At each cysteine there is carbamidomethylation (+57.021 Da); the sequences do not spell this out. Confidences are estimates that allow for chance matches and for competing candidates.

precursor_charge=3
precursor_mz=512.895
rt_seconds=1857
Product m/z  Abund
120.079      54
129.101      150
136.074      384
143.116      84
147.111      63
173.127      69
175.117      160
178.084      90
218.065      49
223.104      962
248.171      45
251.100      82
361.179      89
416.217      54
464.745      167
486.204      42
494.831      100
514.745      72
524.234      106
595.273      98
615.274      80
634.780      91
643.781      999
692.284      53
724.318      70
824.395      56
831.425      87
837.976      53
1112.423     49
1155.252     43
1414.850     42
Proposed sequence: SYGSDRFEAYGER
Estimated probability: 99%
PTMs: none
Chemical formula: C66H93N19O24
Calculated monoisotopic mass: 1535.6641 Da
Explained intensity: 70%
Cleavages seen: 7 of 12
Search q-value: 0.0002
Order not shown by the fragments: S1-Y2, S4-F7, G11-E12
Assigned peaks:
643.781	y11^2
223.104	a2
136.074	imm. Y
175.117	y1
524.234	y4
595.273	y5
634.780	y11-H2O^2
361.179	y3
251.100	b2
615.274	y10^2
724.318	y6
120.079	imm. F

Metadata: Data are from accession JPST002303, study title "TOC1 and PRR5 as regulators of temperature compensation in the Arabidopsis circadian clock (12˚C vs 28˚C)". The sample derives from Arabidopsis thaliana. Digestion was done with trypsin. Mass spectrometer: Orbitrap Exploris 480. Fragmentation method: HCD.